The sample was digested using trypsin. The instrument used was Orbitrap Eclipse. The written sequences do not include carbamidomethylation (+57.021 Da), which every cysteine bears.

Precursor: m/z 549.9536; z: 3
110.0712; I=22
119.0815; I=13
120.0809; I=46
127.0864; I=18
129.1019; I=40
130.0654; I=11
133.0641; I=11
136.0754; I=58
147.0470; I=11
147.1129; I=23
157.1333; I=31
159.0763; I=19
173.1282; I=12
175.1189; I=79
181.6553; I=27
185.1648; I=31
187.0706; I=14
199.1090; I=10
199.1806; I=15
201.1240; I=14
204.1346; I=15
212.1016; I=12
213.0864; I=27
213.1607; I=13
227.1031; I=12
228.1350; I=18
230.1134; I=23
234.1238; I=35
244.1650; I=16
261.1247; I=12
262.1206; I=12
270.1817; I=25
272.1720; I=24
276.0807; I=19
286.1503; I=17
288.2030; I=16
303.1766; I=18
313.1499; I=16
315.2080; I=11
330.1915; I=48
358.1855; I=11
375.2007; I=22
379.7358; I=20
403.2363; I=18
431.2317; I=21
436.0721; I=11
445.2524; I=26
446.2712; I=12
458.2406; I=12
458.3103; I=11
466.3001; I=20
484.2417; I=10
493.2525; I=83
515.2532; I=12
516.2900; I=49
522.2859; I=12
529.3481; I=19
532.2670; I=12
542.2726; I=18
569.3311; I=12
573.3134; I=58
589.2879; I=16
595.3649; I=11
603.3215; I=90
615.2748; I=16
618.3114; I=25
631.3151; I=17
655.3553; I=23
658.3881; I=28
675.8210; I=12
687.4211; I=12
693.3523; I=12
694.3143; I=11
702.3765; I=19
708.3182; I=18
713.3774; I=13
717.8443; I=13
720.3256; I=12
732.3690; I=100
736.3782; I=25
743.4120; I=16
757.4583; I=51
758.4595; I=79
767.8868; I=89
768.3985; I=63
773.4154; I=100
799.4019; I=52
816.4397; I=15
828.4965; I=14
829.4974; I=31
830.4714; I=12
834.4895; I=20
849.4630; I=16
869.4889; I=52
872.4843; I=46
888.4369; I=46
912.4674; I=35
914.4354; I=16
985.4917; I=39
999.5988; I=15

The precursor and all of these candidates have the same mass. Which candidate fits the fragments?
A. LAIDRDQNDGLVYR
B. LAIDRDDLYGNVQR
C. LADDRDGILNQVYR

The answer is B. The counts of b and y ions that match are 6 for A, 13 for B and 5 for C.

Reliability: confident, 99%
Fragment annotation:
* 175.1189 = y1
* 303.1766 = y2
* 516.2900 = y4
* 573.3134 = y5
* 736.3782 = y6
* 849.4630 = y7
* 618.3114 = y10^2
* 675.8210 = y11^2
* 732.3690 = y12^2
* 767.8868 = y13^2
* 569.3311 = b5
* 799.4019 = b7
* 912.4674 = b8
* 286.1503 = y2-NH3
* 157.1333 = a2
* 136.0754 = immonium Y
Likely co-fragmented peptide: VGIAPTLIGTR, charge 2, m/z 549.34; its peaks: b3 270.1817, y4 446.2712, y7 757.4583, y8 828.4965